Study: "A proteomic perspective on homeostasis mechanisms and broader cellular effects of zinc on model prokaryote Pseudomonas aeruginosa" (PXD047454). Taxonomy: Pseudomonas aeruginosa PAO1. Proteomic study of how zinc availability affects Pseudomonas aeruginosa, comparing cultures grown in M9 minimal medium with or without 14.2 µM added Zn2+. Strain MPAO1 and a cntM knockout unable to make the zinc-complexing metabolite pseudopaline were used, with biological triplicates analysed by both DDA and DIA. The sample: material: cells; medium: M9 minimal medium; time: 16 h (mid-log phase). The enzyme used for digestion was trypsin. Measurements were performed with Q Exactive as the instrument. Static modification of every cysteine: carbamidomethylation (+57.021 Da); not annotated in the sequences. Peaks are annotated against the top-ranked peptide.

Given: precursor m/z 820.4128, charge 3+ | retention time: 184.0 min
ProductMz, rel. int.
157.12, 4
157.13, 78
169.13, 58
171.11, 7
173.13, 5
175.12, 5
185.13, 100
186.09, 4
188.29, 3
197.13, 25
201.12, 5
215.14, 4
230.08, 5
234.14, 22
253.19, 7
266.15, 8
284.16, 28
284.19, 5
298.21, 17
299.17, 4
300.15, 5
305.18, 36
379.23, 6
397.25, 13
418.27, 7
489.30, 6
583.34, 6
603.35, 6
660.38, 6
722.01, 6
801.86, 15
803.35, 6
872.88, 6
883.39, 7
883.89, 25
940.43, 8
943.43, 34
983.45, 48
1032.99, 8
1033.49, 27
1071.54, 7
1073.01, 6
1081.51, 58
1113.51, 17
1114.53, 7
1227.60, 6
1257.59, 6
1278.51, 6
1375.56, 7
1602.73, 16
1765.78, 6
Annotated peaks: [(234.14, "y2 +SK"), (305.18, "y3 +A"), (418.27, "y4 +I"), (489.30, "y5 +A"), (603.35, "y6 +N"), (1071.54, "y10"), (1257.59, "y12 +AD"), (1602.73, "y15 +GQC"), (801.86, "y15^2"), (1765.78, "y16 +Y"), (883.39, "y16^2"), (983.45, "y18^2 +SL"), (1032.99, "y19^2 +V"), (1081.51, "y20^2 +P"), (185.13, "b2 +AI"), (298.21, "b3 +I"), (201.12, "y4-NH3^2"), (1073.01, "y20-NH3^2"), (157.13, "a2"), (169.13, "internal-PV-CO"), (186.09, "internal-GQ"), (197.13, "internal-PV"), (266.15, "internal-PVS-H2O"), (284.16, "internal-PVS"), (299.17, "internal-AIN")]
Candidate: AIIPVSLYGQCADFDAINAIASK plus a sodium ion in place of a proton (+21.982 Da), site not determined [0.90]
Organism: Pseudomonas aeruginosa | Neutral mass: 2458.217 Da